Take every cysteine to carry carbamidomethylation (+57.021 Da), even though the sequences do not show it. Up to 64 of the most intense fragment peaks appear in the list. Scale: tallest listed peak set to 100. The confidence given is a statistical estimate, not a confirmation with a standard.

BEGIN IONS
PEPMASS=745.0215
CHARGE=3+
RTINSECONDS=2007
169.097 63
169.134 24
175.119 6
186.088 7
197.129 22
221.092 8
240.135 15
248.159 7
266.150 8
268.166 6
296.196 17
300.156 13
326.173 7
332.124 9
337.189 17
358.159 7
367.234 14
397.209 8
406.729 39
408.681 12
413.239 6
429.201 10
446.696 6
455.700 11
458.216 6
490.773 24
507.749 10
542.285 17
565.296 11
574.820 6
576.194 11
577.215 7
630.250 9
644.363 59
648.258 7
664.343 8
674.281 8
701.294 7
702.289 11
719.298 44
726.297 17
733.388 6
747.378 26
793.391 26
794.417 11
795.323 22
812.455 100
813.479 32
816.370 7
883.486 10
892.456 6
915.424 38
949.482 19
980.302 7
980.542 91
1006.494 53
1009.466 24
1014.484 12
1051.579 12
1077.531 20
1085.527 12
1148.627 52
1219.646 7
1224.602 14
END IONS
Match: SEHDTGVSPVFAGGVEW[Dioxidation]AVTR
Assignment confidence: fairly high
Also possible: none in contention
PTMs: dioxidation on W17
Monoisotopic mass: 2232.0447 Da
Share of listed intensity explained: 19%
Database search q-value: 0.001
Neutral mass: 2232.043 Da
Marked peaks: y1 175.119, b9-18^2+ 446.696, b9^2+ 455.700, y5 664.343, b7 726.297, y6 793.391, b8-18 795.323, y7 892.456, y8 949.482, y9 1006.494, b10 1009.466, y10 1077.531, y11 1224.602

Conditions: Peptides were produced with trypsin as the protease. Acquisition: HCD on Orbitrap Exploris 240.